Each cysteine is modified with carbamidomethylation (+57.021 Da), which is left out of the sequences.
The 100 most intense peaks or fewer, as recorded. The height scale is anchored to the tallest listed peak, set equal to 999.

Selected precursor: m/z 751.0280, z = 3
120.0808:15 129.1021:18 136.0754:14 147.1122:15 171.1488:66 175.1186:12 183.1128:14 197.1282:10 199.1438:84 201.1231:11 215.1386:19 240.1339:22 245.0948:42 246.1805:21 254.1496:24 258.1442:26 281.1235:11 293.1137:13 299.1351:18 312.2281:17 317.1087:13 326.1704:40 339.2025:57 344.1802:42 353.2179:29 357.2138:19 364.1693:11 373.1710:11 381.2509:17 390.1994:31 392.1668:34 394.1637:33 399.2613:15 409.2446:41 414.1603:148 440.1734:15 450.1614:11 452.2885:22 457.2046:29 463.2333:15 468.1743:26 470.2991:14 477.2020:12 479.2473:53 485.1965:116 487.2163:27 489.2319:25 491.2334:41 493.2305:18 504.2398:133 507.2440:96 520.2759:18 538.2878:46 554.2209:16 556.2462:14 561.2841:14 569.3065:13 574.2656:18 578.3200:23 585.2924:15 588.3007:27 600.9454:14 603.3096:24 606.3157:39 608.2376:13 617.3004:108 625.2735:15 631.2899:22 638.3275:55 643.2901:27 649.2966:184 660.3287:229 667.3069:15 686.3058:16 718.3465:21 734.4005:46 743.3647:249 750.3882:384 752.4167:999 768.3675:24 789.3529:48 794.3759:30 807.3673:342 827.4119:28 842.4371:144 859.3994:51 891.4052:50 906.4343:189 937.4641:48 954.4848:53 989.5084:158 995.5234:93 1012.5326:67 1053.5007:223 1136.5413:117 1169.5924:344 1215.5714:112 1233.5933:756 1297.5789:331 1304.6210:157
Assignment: VVISAPSNDAPM(ox)FVM(ox)GVNNEK
Probability correct: 99%
Modifications: oxidation on M12 and oxidation on M15
Elemental formula: C96H155N25O33S2
Monoisotopic mass: 2250.0661 Da
Observed mass: 2250.062 Da
Residues whose order the peaks leave open: P6-A10, P11-M12, N19-E20
Interpreted peaks:
  147.1122 y1
  390.1994 y3
  504.2398 y4
  603.3096 y5
  660.3287 y6
  807.3673 y7
  906.4343 y8
  1053.5007 y9
  1297.5789 y11
  649.2966 y11 2+
  891.4052 y16 2+
  199.1438 b2
  312.2281 b3
  399.2613 b4
  470.2991 b5
  954.4848 b10
  129.1021 y1-H2O
  258.1442 y2-H2O
  373.1710 y3-NH3
  487.2163 y4-NH3
  585.2924 y5-H2O
  743.3647 y7-CH4SO
  789.3529 y7-H2O
  842.4371 y8-CH4SO
  989.5084 y9-CH4SO
  1136.5413 y10-CH4SO
  1233.5933 y11-CH4SO
  617.3004 y11-CH4SO 2+
  1304.6210 y12-CH4SO
  859.3994 y16-CH4SO 2+
  381.2509 b4-H2O
  452.2885 b5-H2O
  937.4641 b10-NH3
  171.1488 a2
  281.1235 internal PSN-H2O
  299.1351 internal PSN
  317.1087 internal SND
  414.1603 internal PSND
  457.2046 internal VNNE
  485.1965 internal PSNDA
  491.2334 internal PM(ox)FV
  120.0808 F immonium

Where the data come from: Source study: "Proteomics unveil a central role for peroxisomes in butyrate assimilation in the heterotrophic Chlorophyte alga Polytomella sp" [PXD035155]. Taxon: Polytomella sp. SAG 198.80. Sample conditions: strain: SAG 198.80; material: cells; medium: HBP medium with butyrate (1 gC/L); time: exponential growth phase. Protein digestion was performed with trypsin. Data were collected on Q Exactive HF.